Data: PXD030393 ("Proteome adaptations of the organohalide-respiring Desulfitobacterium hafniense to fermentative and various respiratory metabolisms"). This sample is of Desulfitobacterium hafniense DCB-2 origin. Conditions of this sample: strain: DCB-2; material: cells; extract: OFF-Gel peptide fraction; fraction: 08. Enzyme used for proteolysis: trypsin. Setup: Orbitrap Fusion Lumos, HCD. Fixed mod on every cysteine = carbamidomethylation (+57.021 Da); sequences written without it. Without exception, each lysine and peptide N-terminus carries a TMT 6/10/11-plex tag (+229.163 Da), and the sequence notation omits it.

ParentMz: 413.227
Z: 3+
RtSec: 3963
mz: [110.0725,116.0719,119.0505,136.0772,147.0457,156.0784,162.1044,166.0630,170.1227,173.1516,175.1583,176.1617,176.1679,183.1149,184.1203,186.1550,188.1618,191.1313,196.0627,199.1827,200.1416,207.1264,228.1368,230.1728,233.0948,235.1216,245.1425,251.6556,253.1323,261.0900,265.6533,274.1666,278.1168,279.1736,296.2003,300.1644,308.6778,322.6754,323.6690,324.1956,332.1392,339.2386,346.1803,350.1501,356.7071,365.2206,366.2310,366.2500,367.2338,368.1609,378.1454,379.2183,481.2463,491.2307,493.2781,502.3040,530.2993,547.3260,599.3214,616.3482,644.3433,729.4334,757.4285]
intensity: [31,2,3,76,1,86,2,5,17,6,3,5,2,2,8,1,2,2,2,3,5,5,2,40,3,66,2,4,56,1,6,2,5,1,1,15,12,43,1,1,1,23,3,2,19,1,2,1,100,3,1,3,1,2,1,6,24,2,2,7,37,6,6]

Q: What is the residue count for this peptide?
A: 8 residues.

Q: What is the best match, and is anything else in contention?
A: HYNLIDPH
How sure: 0.99

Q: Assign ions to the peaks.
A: 156.0784 -> y1 | 253.1323 -> y2 | 368.1609 -> y3 | 481.2463 -> y4 | 367.2338 -> b1 | 184.1203 -> b1++ | 530.2993 -> b2 | 265.6533 -> b2++ | 644.3433 -> b3 | 322.6754 -> b3++ | 757.4285 -> b4 | 379.2183 -> b4++ | 493.2781 -> b6++ | 235.1216 -> y2-H2O | 350.1501 -> y3-H2O | 346.1803 -> y6-NH3++ | 339.2386 -> a1 | 502.3040 -> a2 | 616.3482 -> a3 | 729.4334 -> a4 | 200.1416 -> internal-NL-CO | 228.1368 -> internal-NL | 278.1168 -> internal-YN | 110.0725 -> immonium H | 136.0772 -> immonium Y | 230.1728 -> cleaved tag

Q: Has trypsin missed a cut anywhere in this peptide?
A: There are none.

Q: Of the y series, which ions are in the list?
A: y1, y2, y3 and y4.

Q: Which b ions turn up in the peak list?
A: b1, b2, b3, b4 and b6.